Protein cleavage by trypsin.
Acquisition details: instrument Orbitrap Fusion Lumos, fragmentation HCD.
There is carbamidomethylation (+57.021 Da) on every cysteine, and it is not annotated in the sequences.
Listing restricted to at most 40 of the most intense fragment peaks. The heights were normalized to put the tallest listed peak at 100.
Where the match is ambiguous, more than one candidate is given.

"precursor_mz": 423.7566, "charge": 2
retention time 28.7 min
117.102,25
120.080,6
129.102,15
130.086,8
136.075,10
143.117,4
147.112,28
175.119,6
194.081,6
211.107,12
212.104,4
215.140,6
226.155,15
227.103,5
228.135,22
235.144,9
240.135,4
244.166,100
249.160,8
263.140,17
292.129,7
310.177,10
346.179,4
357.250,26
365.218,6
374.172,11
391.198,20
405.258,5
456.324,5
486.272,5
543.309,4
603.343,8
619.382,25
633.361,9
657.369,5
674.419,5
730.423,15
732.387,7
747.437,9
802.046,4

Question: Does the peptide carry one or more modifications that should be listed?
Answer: No modifications to list.

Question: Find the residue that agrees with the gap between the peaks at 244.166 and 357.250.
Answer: The residue mass of leucine or isoleucine (L/I) is 113.084, which matches the gap of 113.084.

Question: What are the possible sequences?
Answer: VQYVLPK, 0.99

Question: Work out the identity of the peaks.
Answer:
m/z 244.166: y2
m/z 147.112: y1
m/z 357.250: y3
m/z 619.382: y5
m/z 228.135: b2
m/z 391.198: b3
m/z 263.140: internal YV
m/z 226.155: y2-H2O
m/z 129.102: y1-H2O
m/z 211.107: b2-NH3
m/z 374.172: b3-NH3
m/z 136.075: Y immonium
m/z 235.144: internal YV-CO
m/z 747.437: y6
m/z 130.086: y1-NH3
m/z 292.129: internal QY
m/z 456.324: y4

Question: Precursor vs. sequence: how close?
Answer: Theoretical m/z = 423.7578, thus error = -2.9 ppm.

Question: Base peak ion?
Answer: The peak at m/z 244.166 belongs to y2, i.e. the last 2 residues (PK), charge 1+.